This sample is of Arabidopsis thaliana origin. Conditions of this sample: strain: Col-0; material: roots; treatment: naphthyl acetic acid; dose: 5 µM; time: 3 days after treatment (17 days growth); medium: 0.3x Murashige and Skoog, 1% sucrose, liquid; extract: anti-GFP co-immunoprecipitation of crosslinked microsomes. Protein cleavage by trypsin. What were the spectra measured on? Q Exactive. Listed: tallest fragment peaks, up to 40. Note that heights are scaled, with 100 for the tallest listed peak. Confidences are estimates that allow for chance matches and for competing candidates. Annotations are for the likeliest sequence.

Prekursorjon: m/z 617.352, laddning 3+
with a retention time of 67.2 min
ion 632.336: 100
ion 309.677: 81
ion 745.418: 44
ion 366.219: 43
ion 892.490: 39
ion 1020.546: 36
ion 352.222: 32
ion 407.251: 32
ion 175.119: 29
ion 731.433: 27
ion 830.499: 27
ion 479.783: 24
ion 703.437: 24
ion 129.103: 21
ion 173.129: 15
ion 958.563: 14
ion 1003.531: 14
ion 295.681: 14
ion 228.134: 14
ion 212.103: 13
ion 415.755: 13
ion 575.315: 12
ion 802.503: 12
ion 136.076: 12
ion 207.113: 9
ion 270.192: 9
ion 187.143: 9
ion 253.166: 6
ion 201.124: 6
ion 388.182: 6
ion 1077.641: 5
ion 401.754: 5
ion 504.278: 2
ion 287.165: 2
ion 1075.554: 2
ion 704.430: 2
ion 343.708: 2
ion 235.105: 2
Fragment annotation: 173.129 -> int(VT-CO), 175.119 -> y1, 201.124 -> int(VT), 212.103 -> int(PN), 228.134 -> int(NI), 253.166 -> b2-NH3, 270.192 -> b2, 309.677 -> b5^2, 366.219 -> b6^2, 388.182 -> y3-NH3, 407.251 -> b3, 415.755 -> b7^2, 479.783 -> b8^2, 504.278 -> y4, 575.315 -> y5, 632.336 -> y6, 703.437 -> a6, 731.433 -> b6, 745.418 -> y7, 802.503 -> a7, 830.499 -> b7, 892.490 -> y8, 958.563 -> b8, 1020.546 -> y9
Top hit: LRHPNIVQFLGAVTER
Match confidence: almost certain
Elemental formula: C83H136N26O22
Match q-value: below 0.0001
Measured neutral mass: 1849.034 Da
Residues the ladder does not order: L1-R2, P4-N5, V13-E15